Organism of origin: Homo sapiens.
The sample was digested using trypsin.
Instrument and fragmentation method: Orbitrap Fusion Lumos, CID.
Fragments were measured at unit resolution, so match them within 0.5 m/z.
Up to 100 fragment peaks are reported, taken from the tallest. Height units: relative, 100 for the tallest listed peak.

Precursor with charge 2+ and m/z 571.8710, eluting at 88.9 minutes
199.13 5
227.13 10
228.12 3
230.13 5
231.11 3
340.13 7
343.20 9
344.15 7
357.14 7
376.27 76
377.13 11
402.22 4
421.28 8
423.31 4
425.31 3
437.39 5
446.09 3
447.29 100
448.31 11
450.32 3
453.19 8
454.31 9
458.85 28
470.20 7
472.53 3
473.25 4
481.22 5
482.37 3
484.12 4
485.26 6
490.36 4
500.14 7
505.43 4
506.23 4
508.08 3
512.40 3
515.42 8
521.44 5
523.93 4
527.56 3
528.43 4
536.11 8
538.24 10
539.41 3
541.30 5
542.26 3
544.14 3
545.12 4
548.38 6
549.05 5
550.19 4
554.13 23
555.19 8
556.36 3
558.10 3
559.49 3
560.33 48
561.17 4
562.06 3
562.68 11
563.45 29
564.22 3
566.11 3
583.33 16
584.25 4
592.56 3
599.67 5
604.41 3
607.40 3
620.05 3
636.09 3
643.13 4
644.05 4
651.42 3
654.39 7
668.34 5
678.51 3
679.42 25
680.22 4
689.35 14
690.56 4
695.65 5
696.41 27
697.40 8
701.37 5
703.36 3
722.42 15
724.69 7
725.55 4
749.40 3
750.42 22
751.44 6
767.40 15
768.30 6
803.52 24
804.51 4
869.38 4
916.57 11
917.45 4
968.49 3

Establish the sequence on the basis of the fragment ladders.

The neutral mass is 1141.727 Da for the 2+ precursor at m/z 571.8710.

The y series goes from the C-terminus, and its starting value is water plus a proton (19.018):
y1 376.27: +357.25 = K(+229.16)
y2 447.29: +71.02 = A
y3 560.33: +113.04 = L/I
y4 689.35: +129.02 = E
y5 803.52: +114.17 = N
y6 916.57: +113.05 = L/I
Remaining mass between the last y ion and MH+: 226.16 = a gap, perhaps E + P, or L/I + L/I

Series: b; read from: N-terminus; start: a proton (1.007):
b2 227.13: +226.12 = a gap, perhaps E + P, or L/I + L/I
b4 454.31: +227.18 = a gap, perhaps A + R, or L/I + N, or Q + V
b5 583.33: +129.02 = E
b6 696.41: +113.08 = L/I
b7 767.40: +70.99 = A
Delta mass, final b ion to full peptide (MH+ minus water): 357.32 = K(+229.16)

Combined: <226.12>LNELAK(tmt). These steps give only the mass of each gap. L is written for L/I.

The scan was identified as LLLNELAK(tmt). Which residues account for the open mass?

LL accounts for the 226.12 gap (calc. 226.168).
The peptide's calculated mass is 1141.727 Da.

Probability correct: 99%
Marked peaks:
a2	199.13
b2	227.13
y1	376.27
y1 13C	377.13
y2	447.29
y2 13C	448.31
b4	454.31
y6^2	458.85
y3	560.33
y3 13C	561.17
p-H2O^2	562.68
b5	583.33
b5 13C	584.25
b6-NH3	679.42
b6-NH3 13C	680.22
y4	689.35
b6	696.41
b6 13C	697.40
b7-H2O	749.40
b7-NH3	750.42
b7-NH3 13C	751.44
b7	767.40
b7 13C	768.30
y5	803.52
y5 13C	804.51
y6	916.57
y6 13C	917.45